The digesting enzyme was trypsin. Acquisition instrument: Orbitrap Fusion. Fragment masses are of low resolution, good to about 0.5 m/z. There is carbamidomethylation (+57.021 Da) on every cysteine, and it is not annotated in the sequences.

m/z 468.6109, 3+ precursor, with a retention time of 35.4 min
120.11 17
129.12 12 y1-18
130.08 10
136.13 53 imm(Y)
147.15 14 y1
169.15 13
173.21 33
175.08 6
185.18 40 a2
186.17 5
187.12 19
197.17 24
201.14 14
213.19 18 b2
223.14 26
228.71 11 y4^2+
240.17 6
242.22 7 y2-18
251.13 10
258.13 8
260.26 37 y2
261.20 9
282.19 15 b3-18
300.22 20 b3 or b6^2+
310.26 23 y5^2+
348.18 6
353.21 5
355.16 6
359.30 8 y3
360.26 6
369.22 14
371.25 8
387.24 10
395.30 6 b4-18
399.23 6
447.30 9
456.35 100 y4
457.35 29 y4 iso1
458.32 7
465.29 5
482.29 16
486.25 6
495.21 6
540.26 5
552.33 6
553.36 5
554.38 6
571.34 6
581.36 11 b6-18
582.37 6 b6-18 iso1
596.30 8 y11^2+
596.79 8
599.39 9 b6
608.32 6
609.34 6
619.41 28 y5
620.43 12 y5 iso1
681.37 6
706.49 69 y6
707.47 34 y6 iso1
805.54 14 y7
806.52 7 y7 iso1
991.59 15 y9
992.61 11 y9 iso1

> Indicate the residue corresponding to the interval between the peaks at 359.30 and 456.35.
They sit 97.05 apart, and that matches proline (P) (residue mass 97.05).

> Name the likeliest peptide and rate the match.
LVSIGEVSYPVLK (high)

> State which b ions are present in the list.
b2 and b6.

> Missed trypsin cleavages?
No missed sites.

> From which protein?
Peptidyl-prolyl cis-trans isomerase (Nmar_1730, A9A2U9), residues 48 to 60.

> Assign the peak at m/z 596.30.
The annotation at m/z 596.30 is y11^2+, which stands for the last 11 residues (SIGEVSYPVLK), charge 2+.